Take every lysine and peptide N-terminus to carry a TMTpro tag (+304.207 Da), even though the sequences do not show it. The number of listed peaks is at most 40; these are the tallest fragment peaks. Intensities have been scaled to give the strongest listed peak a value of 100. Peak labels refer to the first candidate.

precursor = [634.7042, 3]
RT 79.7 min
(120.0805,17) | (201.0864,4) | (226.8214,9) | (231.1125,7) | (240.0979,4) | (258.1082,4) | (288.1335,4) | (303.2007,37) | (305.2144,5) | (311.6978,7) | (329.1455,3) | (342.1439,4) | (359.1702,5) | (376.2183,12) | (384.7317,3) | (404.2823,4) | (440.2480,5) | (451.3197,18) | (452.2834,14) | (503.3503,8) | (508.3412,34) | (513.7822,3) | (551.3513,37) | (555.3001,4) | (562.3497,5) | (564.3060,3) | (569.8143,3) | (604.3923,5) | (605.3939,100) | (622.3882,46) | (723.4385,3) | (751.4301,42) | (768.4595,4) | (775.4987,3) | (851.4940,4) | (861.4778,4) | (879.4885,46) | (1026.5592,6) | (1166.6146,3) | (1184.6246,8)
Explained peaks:
- 120.0805: immonium F
- 201.0864: int(AE)
- 240.0979: int(EQ-H2O)
- 258.1082: int(EQ)
- 303.2007: y3++
- 305.2144: whole tag
- 329.1455: int(AEQ)
- 451.3197: y1
- 452.2834: b1
- 508.3412: y2
- 551.3513: b2
- 605.3939: y3
- 622.3882: b3
- 723.4385: a4
- 751.4301: b4
- 775.4987: y5
- 851.4940: a5
- 861.4778: b5-H2O
- 879.4885: b5
- 1026.5592: b6
- 1166.6146: b8-H2O
- 1184.6246: b8
Rank 1: FVAEQFTGLPGK (prob. 0.99)
Modified residues: only the fixed ones
Formula: C77[13C]14H142N16[15N]4O23
Calculated monoisotopic mass: 1901.0908 Da
Bond coverage: 11 of 11
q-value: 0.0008
Organism: Bdellovibrio bacteriovorus
Neutral mass: 1901.091 Da
Cleavage: one end was not made by the enzyme

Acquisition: The peptides come from proteins digested with trypsin. Instrument = Orbitrap Fusion Lumos.